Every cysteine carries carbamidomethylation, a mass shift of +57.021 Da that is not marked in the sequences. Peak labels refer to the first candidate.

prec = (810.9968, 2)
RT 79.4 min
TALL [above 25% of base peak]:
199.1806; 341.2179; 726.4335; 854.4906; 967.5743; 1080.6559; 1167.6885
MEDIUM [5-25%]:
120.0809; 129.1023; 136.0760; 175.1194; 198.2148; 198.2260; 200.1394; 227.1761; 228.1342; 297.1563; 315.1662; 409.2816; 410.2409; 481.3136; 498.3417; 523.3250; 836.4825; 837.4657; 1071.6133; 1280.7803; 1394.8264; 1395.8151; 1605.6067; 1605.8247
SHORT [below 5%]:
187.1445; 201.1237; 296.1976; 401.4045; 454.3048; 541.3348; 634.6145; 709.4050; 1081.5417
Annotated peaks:
175.12: y1
199.18: a2
200.14: internal IN-CO
201.12: internal LS
227.18: b2
228.13: internal IN
297.16: internal NLS-H2O
315.17: internal NLS
341.22: b3
454.30: b4
481.31: y4-NH3
498.34: y4
523.33: b5-H2O
541.33: b5
709.41: y6-NH3
726.43: y6
837.47: y7-NH3
854.49: y7
967.57: y8
1080.66: y9
1167.69: y10
1280.78: y11
1394.83: y12
Matches:
- LINLSLLQPMPLLR, probability 99%
Elemental formula: C75H133N19O18S | Monoisotopic mass: 1619.9797 Da | Precursor mass error: -0.4 ppm | Matched intensity: 79% | Bond coverage: 9 of 13 | Protein match: Sec31-related protein (A0A3Q0KVF0) | Location: 595-608 | Protein's organism: Schistosoma mansoni | Measured neutral mass: 1619.979 Da | Order not shown by the fragments: P9-M10, P11-L13

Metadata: Taxon: Schistosoma mansoni. Conditions of this sample: material: esophageal fragment; time: adult, 45 days after mouse infection. For digestion, trypsin was used.